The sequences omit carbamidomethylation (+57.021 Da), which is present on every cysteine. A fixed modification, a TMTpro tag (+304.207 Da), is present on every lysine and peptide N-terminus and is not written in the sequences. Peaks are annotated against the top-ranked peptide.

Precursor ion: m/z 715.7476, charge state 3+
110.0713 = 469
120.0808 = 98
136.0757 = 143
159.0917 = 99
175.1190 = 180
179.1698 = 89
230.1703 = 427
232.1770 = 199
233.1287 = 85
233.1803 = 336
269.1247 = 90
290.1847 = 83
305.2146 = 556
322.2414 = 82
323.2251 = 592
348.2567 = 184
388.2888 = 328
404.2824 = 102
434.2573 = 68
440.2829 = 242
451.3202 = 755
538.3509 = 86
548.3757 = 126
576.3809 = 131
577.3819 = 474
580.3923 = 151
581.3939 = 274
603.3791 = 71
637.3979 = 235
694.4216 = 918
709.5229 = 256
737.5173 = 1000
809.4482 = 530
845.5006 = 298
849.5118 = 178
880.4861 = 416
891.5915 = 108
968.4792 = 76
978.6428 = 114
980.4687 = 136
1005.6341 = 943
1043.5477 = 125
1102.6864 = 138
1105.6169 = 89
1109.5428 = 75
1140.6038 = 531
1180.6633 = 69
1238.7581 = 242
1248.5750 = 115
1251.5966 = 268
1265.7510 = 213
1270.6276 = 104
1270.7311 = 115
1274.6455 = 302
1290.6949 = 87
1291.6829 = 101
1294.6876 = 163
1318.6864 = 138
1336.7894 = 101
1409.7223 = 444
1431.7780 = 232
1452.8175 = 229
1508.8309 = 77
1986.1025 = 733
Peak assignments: {"451.32": "y1", "637.40": "y2", "694.42": "y3", "809.45": "y4", "880.49": "y5", "1043.55": "y6", "1140.60": "y7", "737.52": "b1", "891.59": "b3", "1005.63": "b4", "1102.69": "b5", "1265.75": "b6", "1336.79": "b7", "1508.83": "b9", "709.52": "a1", "269.12": "internal-PGN", "136.08": "immonium Y", "159.09": "immonium W", "305.21": "whole tag"}
Candidate: KPGNPYAN(deam)GWK (0.99)
Molecular formula: C81[13C]21H156N18[15N]6O25; Precursor error: +0.4 ppm; Intensity explained: 44%; Protein match: RNA binding protein fox-1 homolog (Rbfox3, A6HL63); Position in protein: 182-192; Protein's organism: Rattus norvegicus; Measured neutral mass: 2144.221 Da

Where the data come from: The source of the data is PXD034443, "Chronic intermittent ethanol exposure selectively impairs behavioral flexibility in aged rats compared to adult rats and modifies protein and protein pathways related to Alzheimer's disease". Sample organism: Rattus norvegicus. Experimental condition: material: hippocampus; time: aged (70 weeks old at start); tmt mix: ethanol gavage and water gavage rats; fraction: 15. Proteins were digested with trypsin. The mass spectrometer was Q Exactive HF.